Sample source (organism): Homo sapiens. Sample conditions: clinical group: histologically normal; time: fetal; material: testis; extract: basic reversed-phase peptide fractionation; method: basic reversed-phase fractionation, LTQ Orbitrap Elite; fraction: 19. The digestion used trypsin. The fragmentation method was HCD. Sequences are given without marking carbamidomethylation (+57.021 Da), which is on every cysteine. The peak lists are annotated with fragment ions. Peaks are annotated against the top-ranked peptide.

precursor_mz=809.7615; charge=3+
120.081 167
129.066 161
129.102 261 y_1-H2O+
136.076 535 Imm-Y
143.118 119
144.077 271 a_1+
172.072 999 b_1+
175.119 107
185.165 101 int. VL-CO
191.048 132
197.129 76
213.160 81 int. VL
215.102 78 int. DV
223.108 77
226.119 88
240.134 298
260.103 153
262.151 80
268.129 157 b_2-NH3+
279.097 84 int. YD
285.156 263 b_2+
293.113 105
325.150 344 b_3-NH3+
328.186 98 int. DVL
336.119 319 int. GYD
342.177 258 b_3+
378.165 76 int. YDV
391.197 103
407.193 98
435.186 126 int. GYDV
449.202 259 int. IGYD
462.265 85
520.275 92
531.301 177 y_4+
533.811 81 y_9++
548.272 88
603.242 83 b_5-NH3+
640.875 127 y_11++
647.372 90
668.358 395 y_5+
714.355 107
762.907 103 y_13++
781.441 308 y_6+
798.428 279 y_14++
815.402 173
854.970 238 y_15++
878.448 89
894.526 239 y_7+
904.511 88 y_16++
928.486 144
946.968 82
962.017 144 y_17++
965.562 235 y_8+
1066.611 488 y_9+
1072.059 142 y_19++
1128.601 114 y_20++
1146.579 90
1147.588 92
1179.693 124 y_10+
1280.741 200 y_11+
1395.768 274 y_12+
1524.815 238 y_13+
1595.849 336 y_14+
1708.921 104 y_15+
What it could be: {"(carb)-QIGYDVLAEDTITALLHNNRK": 0.99}
Calculated mass: 2426.2554 Da
Error: +3.0 ppm
Intensity explained: 75%
Protein match: Inositol 1,4,5-trisphosphate-gated calcium channel ITPR1 (ITPR1, Q14643)
Protein's organism: Homo sapiens
Measured neutral mass: 2426.263 Da
Order not shown by the fragments: N18-K21